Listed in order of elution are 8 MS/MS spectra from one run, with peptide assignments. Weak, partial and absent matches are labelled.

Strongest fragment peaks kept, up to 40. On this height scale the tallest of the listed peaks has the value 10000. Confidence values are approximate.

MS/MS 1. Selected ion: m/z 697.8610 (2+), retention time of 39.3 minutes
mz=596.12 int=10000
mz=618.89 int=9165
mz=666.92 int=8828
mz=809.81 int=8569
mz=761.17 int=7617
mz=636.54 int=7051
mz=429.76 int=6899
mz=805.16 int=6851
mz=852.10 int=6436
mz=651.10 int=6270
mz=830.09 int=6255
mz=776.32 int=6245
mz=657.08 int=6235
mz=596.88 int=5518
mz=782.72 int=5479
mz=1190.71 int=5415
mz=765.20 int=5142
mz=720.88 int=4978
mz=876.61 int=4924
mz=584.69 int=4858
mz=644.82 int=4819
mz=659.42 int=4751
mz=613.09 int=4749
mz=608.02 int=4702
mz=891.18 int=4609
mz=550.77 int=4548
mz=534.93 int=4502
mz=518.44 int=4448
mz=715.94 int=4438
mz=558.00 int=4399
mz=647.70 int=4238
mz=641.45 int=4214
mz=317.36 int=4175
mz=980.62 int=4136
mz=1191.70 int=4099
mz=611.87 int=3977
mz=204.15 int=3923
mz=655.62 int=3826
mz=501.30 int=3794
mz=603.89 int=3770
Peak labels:
ion	m/z
y2	204.15
y3	317.36
y5	518.44
y9	980.62
b8	876.61
b11	1190.71
b11 isotope	1191.70
Plausible peptides:
1) RSIGEMTTSNLGK picked at isotope +1 (prob. 95%)
Modified residues: none; Chemical formula: C56H100N18O21S; Monoisotopic mass: 1392.7031 Da; Explained intensity: 14%; Species: Haloferax volcanii; Measured neutral mass: 1393.707 Da (M+1 peak)

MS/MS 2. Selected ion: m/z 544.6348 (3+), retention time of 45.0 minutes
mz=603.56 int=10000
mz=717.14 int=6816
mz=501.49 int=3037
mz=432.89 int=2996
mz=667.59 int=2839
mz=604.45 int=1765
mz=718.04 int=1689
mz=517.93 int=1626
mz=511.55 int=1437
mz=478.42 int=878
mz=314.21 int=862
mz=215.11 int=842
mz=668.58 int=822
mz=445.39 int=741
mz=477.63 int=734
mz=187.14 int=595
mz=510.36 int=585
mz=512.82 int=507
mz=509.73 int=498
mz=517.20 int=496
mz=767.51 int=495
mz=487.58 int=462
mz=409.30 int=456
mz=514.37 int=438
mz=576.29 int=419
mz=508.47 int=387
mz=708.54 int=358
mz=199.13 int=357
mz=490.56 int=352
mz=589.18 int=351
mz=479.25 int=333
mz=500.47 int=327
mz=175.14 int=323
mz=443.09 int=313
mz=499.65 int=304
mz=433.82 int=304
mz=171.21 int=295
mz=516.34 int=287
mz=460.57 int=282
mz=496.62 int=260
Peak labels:
ion	m/z
y1	175.14
y4	508.47
y7++	432.89
y10++	603.56
y11++	667.59
y12++	717.14
y12+++	478.42
y13+++	511.55
b2	199.13
b7	767.51
a2	171.21
Plausible peptides:
1) VVVKPEDAERVAYR picked at isotope +1 (prob. 99%)
Modified residues: none; Chemical formula: C72H119N21O22; Monoisotopic mass: 1629.8839 Da; Explained intensity: 57%; Species: Haloferax volcanii; Measured neutral mass: 1630.883 Da (M+1 peak)

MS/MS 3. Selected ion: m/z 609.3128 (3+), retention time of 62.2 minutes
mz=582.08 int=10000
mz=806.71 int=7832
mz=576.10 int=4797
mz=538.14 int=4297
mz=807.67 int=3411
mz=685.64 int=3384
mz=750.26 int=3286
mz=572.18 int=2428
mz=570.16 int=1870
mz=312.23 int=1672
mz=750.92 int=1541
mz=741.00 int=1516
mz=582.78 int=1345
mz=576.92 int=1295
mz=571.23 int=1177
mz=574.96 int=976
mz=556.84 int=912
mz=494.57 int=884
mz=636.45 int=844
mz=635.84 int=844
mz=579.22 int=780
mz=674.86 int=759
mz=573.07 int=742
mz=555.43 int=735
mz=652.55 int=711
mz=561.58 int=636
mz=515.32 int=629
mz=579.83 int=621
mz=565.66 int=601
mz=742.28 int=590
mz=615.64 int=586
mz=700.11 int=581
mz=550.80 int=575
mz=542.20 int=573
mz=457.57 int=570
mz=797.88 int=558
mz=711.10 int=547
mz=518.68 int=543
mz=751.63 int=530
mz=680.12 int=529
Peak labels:
ion	m/z
y4++	312.23
y9++	572.18
y10++	635.84
y11++	685.64
y12++	750.26
y13++	806.71
y13+++	538.14
b5	555.43
y12-H2O++	741.00
Plausible peptides:
1) NVLEVKGFEADERYR picked at isotope +1 (prob. 98%)
Modified residues: none; Chemical formula: C80H125N23O26; Monoisotopic mass: 1823.9166 Da; Explained intensity: 39%; Measured neutral mass: 1824.917 Da (M+1 peak)

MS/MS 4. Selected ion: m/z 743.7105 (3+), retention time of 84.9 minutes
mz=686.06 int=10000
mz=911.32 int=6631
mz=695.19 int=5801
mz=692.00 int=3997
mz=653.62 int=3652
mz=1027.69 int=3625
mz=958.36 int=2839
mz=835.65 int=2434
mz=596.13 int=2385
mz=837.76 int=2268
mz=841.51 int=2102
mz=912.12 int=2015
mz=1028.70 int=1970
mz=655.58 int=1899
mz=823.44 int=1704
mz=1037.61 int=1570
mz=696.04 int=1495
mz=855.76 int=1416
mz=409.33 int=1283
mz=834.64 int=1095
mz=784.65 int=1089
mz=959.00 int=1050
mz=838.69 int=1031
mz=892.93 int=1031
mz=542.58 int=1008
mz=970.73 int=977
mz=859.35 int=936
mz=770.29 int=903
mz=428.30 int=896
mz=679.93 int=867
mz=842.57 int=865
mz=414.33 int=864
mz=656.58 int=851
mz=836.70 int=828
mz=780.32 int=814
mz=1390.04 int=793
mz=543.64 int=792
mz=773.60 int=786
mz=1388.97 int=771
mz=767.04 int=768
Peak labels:
ion	m/z
y4	414.33
y5	542.58
y6	655.58
y7	784.65
y8	855.76
y8++	428.30
y9	970.73
y10	1027.69
y11++	596.13
y13	1388.97
y13++	695.19
y15++	780.32
y16++	837.76
y17++	911.32
y18+++	653.62
y19+++	692.00
b4	409.33
b8	841.51
b8-H2O	823.44
b16-H2O++	835.65
y13-H2O++ or y19-H2O+++	686.06
y6 isotope	656.58
b8 isotope	842.57
y10 isotope	1028.70
y13 isotope	1390.04
Plausible peptides:
1) GVN[+0.9840]HFDVAPTYGDAELKLGPK (prob. 85%)
2) other (prob. 15%)
Modified residues: deamidation on N3; Chemical formula: C101H153N25O32; Monoisotopic mass: 2228.1113 Da; Explained intensity: 77%; Measured neutral mass: 2228.110 Da

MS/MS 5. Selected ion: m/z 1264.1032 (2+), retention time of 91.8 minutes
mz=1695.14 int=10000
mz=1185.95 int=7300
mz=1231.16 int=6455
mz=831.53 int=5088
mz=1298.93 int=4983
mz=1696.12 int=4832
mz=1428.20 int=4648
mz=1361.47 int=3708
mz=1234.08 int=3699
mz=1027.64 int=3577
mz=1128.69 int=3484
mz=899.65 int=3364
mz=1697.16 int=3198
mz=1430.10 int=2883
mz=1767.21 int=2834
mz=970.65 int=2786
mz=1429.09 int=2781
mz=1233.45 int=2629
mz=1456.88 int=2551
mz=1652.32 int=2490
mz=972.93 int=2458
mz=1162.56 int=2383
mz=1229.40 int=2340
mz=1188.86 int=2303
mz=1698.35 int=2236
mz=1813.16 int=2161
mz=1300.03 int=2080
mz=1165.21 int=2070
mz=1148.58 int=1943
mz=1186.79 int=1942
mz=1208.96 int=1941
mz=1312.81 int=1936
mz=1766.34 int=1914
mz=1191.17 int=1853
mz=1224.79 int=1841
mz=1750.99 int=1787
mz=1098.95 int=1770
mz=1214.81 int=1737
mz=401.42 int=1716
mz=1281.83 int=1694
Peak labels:
ion	m/z
y9	899.65
y10	970.65
y11	1027.64
y12	1128.69
y13	1185.95
y14	1298.93
y15	1428.20
y18	1695.14
y19	1766.34
b8	831.53
b11	1098.95
b19	1813.16
y14-NH3	1281.83
a13	1312.81
y13 isotope	1186.79
y14 isotope	1300.03
y15 isotope	1429.09
y18 isotope	1696.12
Plausible peptides:
1) ADEEADEAPAVELGTGASVEGAPLAR picked at isotope +2 (prob. 90%)
Modified residues: none; Chemical formula: C105H169N29O43; Monoisotopic mass: 2524.1929 Da; Explained intensity: 54%; Species: Haloferax volcanii; Measured neutral mass: 2526.192 Da (M+2 peak)

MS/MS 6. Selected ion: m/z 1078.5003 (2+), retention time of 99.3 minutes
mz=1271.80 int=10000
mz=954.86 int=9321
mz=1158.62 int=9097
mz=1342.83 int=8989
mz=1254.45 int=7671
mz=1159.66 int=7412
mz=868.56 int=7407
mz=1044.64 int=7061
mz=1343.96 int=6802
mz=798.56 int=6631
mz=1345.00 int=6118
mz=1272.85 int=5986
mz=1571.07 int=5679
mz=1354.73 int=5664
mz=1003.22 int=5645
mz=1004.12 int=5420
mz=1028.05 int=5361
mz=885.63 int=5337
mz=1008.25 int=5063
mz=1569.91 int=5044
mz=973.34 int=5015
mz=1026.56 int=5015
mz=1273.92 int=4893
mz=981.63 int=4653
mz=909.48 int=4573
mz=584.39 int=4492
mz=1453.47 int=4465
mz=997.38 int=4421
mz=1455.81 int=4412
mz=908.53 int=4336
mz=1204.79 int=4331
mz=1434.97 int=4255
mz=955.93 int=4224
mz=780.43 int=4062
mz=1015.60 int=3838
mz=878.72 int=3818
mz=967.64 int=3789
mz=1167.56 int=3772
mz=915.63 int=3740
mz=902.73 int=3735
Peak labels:
ion	m/z
y5	584.39
y8	915.63
y9	1044.64
y10	1158.62
y11	1271.80
y12	1342.83
y13	1455.81
y14	1571.07
b9	885.63
b9-NH3	868.56
y10 isotope	1159.66
y11 isotope	1272.85
y12 isotope	1343.96
Plausible peptides:
1) NAEIASN[+0.9840]LALNEESDHVTID (prob. 45%)
2) N[+0.9840]AEIASNLALNEESDHVTID (prob. 15%)
3) other (prob. 40%)
Measured neutral mass: 2154.986 Da

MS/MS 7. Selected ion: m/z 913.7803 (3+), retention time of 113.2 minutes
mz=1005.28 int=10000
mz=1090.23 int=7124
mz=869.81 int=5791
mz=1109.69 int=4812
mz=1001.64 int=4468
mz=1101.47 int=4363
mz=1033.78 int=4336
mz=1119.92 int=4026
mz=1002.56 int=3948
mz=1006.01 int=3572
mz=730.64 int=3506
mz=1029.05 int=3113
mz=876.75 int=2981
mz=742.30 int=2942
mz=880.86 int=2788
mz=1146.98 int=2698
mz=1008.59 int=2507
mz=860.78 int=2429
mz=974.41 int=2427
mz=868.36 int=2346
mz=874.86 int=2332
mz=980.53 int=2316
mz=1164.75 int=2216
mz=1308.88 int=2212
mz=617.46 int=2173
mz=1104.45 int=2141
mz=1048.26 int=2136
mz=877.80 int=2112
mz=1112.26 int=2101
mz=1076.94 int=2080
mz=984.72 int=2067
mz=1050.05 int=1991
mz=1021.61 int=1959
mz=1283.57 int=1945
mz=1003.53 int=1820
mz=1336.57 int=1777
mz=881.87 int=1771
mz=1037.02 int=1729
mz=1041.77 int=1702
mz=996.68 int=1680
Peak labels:
ion	m/z
y6	617.46
y7	730.64
y10	1001.64
b8	980.53
b9	1109.69
b15++	869.81
b18++	1005.28
Plausible peptides:
1) RAFDEFDVEPTTETVDGVINGGLTR picked at isotope +1 (prob. 90%)
Modified residues: none; Chemical formula: C118H184N32O43; Monoisotopic mass: 2737.3195 Da; Explained intensity: 27%; Measured neutral mass: 2738.319 Da (M+1 peak)

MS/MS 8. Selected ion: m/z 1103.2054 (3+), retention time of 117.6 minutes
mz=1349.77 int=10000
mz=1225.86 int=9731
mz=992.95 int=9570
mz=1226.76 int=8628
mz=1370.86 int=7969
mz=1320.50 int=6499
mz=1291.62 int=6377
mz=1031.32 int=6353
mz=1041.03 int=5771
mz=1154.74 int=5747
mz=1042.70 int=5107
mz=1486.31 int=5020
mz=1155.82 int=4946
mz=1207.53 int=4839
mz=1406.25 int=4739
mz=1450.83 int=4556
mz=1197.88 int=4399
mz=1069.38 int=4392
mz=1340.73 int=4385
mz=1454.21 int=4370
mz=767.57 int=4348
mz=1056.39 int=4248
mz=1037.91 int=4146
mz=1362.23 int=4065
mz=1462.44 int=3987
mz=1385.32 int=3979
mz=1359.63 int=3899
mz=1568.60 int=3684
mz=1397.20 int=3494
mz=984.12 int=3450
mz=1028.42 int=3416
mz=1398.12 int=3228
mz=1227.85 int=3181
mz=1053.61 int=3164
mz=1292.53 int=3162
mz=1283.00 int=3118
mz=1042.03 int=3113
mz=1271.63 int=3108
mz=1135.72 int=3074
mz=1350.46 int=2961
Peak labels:
ion	m/z
y7	767.57
y11	1154.74
y12	1225.86
y25++	1291.62
y26++	1320.50
y27++	1370.86
y28++	1406.25
b20++	992.95
y11 isotope	1155.82
y12 isotope	1226.76
Plausible peptides:
1) NGVILATGGLGQVYDHTTN[+0.9840]AVANTGDGVAMAYR (prob. 45%)
2) NGVILATGGLGQ[+0.9840]VYDHTTNAVANTGDGVAMAYR (prob. 30%)
3) other (prob. 25%)
Measured neutral mass: 3306.594 Da

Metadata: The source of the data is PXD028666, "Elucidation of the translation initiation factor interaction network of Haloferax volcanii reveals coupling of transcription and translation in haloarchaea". Taxon: Haloferax volcanii. The study maps the protein-protein interaction network of archaeal translation initiation factors and RNA polymerase subunits in Haloferax volcanii. N-terminally His6-tagged baits were overproduced in deletion or wild-type strains, affinity isolated under high salt, and co-isolated proteins identified by LC-MS/MS, with DHFR-overproducing and empty-vector strains as negative controls, in three biological replicates. Conditions of this sample: material: cytoplasmic extract, nickel affinity eluate; extract: His6-tag co-affinity isolation, tryptic digest. The proteins had been digested by trypsin. Instrument: LTQ Orbitrap Velos, CID. Expect fragment mass errors of up to 0.5 m/z.